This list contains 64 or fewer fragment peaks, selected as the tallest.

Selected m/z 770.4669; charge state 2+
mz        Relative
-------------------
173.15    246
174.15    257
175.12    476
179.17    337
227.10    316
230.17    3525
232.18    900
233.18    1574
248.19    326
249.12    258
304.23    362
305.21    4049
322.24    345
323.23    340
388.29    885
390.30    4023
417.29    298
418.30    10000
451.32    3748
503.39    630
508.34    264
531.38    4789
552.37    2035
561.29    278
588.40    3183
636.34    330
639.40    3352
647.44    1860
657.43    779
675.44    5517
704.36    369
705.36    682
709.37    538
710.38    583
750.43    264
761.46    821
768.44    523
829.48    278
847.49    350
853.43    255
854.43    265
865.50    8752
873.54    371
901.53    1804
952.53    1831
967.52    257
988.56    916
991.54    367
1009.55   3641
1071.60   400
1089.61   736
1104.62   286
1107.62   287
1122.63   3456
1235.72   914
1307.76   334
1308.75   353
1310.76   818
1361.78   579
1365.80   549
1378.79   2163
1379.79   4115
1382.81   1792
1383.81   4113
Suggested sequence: [+304.2071]-LLGSPESTK[+304.2071] 0.99
Formula: C56[13C]14H120N12[15N]4O21
Bonds covered: 8 of 8
Taxon: Homo sapiens
Observed mass: 1538.919 Da
Identified fragments: 227.10 -> int(PE); 305.21 -> tag ion; 390.30 -> a1; 418.30 -> b1; 451.32 -> y1; 503.39 -> a2; 531.38 -> b2; 552.37 -> y2; 588.40 -> b3; 639.40 -> y3; 647.44 -> a4; 657.43 -> b4-H2O; 675.44 -> b4; 750.43 -> y4-H2O; 761.46 -> precursor-H2O²⁺; 768.44 -> y4; 847.49 -> y5-H2O; 865.50 -> y5; 873.54 -> a6; 901.53 -> b6; 952.53 -> y6; 988.56 -> b7; 991.54 -> y7-H2O; 1009.55 -> y7; 1071.60 -> b8-H2O; 1089.61 -> b8; 1104.62 -> y8-H2O; 1122.63 -> y8

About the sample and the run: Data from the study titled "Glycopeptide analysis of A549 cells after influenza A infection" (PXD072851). The sample: organism: Homo sapiens; influenza A virus; strain: A549; material: cells; fraction: F14. Proteolytic enzyme: trypsin. Fragmentation: HCD.